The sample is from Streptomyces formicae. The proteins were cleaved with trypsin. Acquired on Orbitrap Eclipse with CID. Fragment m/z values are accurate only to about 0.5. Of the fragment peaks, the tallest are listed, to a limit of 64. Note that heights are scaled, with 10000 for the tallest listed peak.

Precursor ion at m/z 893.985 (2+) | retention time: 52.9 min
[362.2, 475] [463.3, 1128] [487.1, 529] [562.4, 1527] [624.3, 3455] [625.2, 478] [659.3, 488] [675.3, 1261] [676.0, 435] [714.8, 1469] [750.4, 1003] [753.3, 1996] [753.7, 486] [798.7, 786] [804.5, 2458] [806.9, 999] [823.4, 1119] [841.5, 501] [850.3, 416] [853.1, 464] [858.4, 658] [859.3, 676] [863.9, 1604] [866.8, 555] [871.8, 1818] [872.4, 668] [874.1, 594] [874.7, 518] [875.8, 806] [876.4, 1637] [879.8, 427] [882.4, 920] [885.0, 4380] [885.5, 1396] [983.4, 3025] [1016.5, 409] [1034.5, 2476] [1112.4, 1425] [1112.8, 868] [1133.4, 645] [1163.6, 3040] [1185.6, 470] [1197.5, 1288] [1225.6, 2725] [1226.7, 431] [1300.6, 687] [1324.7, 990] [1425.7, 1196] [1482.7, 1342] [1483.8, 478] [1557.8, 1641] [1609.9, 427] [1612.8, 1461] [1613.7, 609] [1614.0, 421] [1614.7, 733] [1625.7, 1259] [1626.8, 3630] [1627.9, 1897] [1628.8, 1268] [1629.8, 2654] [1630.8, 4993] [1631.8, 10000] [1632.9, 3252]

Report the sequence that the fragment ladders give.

The precursor m/z of 893.985 at charge 2+ translates to a neutral mass of 1785.955 Da.

Series: y; read from: C-terminus; start: water plus a proton (19.018):
y(n) 487.1: +468.1 = an open gap
y(n) 624.3: +137.2 = H
y(n) 753.3: +129.0 = E
y(n) 882.4: +129.1 = E
y(n) 983.4: +101.0 = T
y(n) 1112.4: +129.0 = E
y(n) 1225.6: +113.2 = L/I
y(n) 1324.7: +99.1 = V
y(n) 1425.7: +101.0 = T
Between the last y ion and the whole peptide (MH+): 361.3 = G with the terminal +304.21

Series: b; read from: N-terminus; start: a proton (1.007):
b1 362.2: +361.2 = G with the terminal +304.21
b2 463.3: +101.1 = T
b3 562.4: +99.1 = V
b4 675.3: +112.9 = L/I
b5 804.5: +129.2 = E
b7 1034.5: +230.0 = maybe D + D, or E + T, or M + V; order not shown
b8 1163.6: +129.1 = E
b9 1300.6: +137.0 = H
b(n) 1612.8: +312.2 = a mass that would fit R + R
Going from the last b ion to the whole peptide (MH+ minus water): 156.2 = R

Sequence with mass gaps: (+304.21)-GTVLETEEH[gap 312.2]R. I and L are not distinguished.

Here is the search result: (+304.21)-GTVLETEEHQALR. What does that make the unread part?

Gap 312.2 -> QAL (312.180)
Whole peptide: calculated 1785.955 Da, measured 1785.955.

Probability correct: 0.99
Peak labels: precursor-H2O²⁺ = 885.0, y5 = 624.3, b8 = 1163.6, y8 = 983.4, y10 = 1225.6, b7 = 1034.5, b5 = 804.5, y6 = 753.3, b3 = 562.4, b10²⁺ = 714.8, b12 = 1612.8, y9 = 1112.4, b11-NH3 = 1482.7, b4 = 675.3, y12 = 1425.7, b2 = 463.3, b11²⁺ = 750.4, b12²⁺ = 806.9, y11 = 1324.7, y7 = 882.4, b9 = 1300.6, b12 13C = 1613.7, y4 = 487.1, b11-NH3 13C = 1483.8, y5 13C = 625.2, b1 = 362.2, y10 13C = 1226.7, b7-H2O = 1016.5